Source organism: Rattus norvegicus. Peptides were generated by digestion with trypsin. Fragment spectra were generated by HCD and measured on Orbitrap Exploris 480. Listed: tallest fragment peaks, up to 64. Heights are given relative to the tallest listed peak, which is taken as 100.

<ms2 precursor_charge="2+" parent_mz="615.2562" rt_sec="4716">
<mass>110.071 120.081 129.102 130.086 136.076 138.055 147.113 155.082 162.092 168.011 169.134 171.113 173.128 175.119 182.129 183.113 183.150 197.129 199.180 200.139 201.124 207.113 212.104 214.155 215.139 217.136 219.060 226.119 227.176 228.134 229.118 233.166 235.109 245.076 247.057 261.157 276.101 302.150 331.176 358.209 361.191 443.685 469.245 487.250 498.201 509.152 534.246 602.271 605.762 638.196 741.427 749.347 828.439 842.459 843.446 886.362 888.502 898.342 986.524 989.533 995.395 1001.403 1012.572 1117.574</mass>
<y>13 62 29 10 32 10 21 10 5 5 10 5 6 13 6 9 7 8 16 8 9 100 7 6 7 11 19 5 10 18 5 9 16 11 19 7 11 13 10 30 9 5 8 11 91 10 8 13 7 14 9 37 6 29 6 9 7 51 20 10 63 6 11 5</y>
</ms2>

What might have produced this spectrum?
SFPC(mmts)FDEPNK
Estimated confidence: confident, 99%

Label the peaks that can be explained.
a2 at 207.11; y8++ at 498.20; y8 at 995.40; imm F at 120.08; y7 at 898.34; y6 at 749.35; y3 at 358.21; y1-H2O at 129.10; y1 at 147.11; int. PC(mmts) at 247.06; int. PC(mmts)-CO at 219.06; b2 at 235.11; int. PC(mmts)FDE at 638.20; y5 at 602.27; int. DE at 245.08; y4 at 487.25; int. PC(mmts)FD at 509.15; y1-NH3 at 130.09; y4-H2O at 469.25; int. PN at 212.10; y2 at 261.16

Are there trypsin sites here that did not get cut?
None.

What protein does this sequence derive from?
Glutamyl aminopeptidase (Enpep, P50123), residues 222 to 231; it is shared, with other genes numbering 1.